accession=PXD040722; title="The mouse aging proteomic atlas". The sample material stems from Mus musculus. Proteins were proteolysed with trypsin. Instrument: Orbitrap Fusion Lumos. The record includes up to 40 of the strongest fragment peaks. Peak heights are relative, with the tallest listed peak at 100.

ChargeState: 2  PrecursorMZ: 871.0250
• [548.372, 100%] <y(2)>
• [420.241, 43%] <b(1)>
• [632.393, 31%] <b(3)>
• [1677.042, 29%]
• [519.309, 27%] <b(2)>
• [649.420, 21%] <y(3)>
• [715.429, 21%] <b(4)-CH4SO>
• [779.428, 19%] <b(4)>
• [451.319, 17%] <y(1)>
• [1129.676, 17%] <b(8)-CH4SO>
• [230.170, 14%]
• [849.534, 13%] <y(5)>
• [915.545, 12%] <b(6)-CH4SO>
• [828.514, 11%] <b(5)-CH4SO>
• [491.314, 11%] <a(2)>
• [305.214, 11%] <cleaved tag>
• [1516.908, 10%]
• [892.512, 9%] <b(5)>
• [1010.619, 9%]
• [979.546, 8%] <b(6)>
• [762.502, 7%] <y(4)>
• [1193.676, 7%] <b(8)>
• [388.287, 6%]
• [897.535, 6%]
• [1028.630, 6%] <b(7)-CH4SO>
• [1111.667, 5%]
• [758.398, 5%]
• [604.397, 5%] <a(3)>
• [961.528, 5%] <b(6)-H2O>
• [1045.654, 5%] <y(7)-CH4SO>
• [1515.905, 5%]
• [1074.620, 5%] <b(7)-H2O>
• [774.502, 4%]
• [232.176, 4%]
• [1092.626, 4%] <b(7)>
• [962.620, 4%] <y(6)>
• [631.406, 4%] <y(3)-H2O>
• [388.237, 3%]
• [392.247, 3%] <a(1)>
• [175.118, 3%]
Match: [TMTpro]-DVLM[Oxidation]ISLTPK[TMTpro] (prob. 0.99)
Modifications: a TMTpro tag on the N-terminus, oxidation on M4 and a TMTpro tag on K10; Explained intensity: 80%; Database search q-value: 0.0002